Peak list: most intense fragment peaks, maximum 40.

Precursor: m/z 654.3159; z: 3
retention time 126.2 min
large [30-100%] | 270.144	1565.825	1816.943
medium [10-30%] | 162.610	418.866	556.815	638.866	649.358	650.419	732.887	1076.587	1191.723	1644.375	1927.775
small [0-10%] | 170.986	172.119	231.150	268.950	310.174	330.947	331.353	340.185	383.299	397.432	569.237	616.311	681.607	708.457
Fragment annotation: y2 310.174, y5 649.358, y9 1076.587, y11^2+ 638.866, y13^2+ 732.887, y14 1565.825, internal-PEL 340.185
Sequence: DS[Phospho]LTGMSLGELKPELYK
Match probability: 0.70
Alternatives: DSLT[Phospho]GMSLGELKPELYK, probability 0.20
The site of the modification is ambiguous.
Protein: Synaptotagmin-9-like (LOC113118546, A0A6P6RDM4)

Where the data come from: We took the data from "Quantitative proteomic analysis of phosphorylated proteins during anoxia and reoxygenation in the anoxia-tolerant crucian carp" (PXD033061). Material from Carassius carassius was analysed. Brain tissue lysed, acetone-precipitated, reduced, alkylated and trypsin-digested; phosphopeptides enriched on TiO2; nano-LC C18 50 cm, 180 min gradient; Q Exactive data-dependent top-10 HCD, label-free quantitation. Sample conditions: material: brain; extract: phosphopeptides (TiO2 enrichment). Peptides were produced with trypsin as the protease. Instrument | Q Exactive.